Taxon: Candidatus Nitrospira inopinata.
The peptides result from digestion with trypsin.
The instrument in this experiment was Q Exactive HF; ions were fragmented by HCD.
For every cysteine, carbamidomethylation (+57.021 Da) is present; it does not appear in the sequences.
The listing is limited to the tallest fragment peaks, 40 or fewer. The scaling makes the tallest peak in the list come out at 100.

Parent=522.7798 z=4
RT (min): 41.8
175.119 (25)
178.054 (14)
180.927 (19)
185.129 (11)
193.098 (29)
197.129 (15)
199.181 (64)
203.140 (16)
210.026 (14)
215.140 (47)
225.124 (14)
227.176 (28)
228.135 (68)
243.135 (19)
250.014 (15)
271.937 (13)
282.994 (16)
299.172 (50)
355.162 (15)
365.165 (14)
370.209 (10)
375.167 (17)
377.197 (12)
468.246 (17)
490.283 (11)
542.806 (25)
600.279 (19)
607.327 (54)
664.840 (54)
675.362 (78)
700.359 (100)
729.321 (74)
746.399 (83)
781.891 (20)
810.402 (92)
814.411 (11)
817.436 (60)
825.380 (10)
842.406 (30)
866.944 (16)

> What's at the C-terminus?
That is arginine (R).

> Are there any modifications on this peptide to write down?
No modification to report.

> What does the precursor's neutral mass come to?
M = (m/z − 1.00728) × 4 = 2087.090 Da.

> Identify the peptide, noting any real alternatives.
LLELGYADEAHFREVGLR (confidence 0.99)

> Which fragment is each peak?
175.119	y(1)
199.181	a(2)
227.176	b(2)
542.806	y(9)^2
607.327	y(10)^2
664.840	y(11)^2
700.359	y(12)^2
781.891	y(13)^2
810.402	y(14)^2
866.944	y(15)^2

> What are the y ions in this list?
y1, y9, y10, y11, y12, y13, y14 and y15.